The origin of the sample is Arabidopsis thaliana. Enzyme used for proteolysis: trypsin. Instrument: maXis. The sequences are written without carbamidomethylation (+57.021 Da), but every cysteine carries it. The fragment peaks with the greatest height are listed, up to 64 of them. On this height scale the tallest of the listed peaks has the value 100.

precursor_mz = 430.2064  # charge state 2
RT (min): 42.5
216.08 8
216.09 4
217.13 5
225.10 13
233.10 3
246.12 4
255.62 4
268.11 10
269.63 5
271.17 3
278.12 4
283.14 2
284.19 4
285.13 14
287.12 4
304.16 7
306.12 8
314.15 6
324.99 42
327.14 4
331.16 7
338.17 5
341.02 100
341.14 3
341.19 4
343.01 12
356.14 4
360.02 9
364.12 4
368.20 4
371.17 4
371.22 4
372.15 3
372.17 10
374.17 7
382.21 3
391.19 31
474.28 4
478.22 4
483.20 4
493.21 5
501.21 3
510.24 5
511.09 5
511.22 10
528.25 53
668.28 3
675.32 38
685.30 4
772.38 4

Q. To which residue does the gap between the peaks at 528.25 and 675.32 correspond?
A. For a gap of 147.07, the match is phenylalanine (F), with residue mass 147.07.

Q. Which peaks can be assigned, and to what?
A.
304.16  y2
391.19  y3
528.25  y4
675.32  y5
338.17  y5++
772.38  y6
685.30  b6
374.17  y3-NH3
510.24  y4-H2O
511.22  y4-NH3
255.62  y4-H2O++
314.15  b3-H2O
269.63  b5-H2O++
501.21  internal-FHSE

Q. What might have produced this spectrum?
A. {"SPFHSER": "99%"}

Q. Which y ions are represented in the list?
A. y2, y3, y4, y5 and y6.

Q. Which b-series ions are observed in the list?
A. b6.

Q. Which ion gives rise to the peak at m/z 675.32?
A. The ion at m/z 675.32 is y5, corresponding to the last 5 residues (FHSER), charge 1+.